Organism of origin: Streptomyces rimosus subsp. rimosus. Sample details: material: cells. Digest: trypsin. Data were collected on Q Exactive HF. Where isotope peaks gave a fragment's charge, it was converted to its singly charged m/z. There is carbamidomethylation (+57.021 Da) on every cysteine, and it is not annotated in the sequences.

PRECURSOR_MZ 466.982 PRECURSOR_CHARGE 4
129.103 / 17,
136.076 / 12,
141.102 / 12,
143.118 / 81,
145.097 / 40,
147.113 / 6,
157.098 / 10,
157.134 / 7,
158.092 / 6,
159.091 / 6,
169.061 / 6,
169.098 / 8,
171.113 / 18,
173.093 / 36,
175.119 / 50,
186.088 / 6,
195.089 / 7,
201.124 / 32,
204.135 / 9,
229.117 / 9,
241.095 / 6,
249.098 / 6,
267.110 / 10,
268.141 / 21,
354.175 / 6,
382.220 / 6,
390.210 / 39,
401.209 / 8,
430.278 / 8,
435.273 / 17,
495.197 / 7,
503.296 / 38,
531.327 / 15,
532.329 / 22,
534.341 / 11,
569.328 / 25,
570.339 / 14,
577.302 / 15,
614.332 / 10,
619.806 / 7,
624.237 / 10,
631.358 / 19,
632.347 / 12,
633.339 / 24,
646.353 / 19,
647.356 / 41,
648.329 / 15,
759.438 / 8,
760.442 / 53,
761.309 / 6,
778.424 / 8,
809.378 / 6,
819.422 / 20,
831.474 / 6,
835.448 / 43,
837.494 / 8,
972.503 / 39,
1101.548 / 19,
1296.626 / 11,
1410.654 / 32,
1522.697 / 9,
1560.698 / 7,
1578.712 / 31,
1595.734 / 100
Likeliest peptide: VGIGQDGHEHGFQISQR (almost certain, 99%)
Mods: none
Formula: C79H121N27O26
Share of listed intensity explained: 39%
Cleavages seen: 12 of 16
Source protein: Depupylase (dop, A0ABY3ZA86)
Protein's organism: Streptomyces rimosus
Fragment matches: 1595.734 (y14) | 175.119 (y1) | 835.448 (y7) | 390.210 (y3) | 972.503 (y8) | 503.296 (y4) | 1410.654 (y12) | 1578.712 (y14-NH3) | 631.358 (y5) | 1101.548 (y9) | 129.103 (a2) | 614.332 (y5-NH3) | 157.098 (b2) | 778.424 (y6) | 619.806 (y10++) | 158.092 (y1-NH3)